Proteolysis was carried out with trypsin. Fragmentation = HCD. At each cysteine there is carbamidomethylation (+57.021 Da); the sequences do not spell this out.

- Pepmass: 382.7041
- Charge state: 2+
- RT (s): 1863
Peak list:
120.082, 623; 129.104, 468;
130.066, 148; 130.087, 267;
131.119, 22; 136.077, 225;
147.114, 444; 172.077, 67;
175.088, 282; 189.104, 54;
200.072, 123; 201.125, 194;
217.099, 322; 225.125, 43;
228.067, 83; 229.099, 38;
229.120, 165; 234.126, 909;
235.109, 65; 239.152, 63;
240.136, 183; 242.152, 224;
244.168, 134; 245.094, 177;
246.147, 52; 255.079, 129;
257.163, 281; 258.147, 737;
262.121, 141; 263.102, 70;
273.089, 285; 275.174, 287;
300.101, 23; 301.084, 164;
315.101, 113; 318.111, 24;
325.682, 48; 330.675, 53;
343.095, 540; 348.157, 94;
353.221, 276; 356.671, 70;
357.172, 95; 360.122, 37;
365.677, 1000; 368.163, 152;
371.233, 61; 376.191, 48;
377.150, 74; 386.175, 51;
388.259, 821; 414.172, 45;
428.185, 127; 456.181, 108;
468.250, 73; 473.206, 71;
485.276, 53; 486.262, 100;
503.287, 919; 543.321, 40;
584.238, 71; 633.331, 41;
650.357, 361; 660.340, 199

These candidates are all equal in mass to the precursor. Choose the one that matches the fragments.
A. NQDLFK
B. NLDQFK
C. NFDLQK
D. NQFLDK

C. How many b and y ions does each candidate match? 3 for A, 3 for B, 8 for C and 3 for D.

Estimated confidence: near certain, 99%
Fragment annotation: 120.08 imm F; 129.10 y1-H2O; 130.09 y1-NH3; 147.11 y1; 201.13 int. DL-CO; 229.12 int. DL; 234.13 a2; 235.11 int. FD-CO; 242.15 int. LQ; 245.09 b2-NH3; 257.16 y2-H2O; 258.15 y2-NH3; 262.12 b2; 263.10 int. FD; 275.17 y2; 325.68 y5++; 360.12 b3-NH3; 371.23 y3-NH3; 376.19 int. FDL; 377.15 b3; 388.26 y3; 473.21 b4-NH3; 485.28 y4-H2O; 486.26 y4-NH3; 503.29 y4; 633.33 y5-NH3; 650.36 y5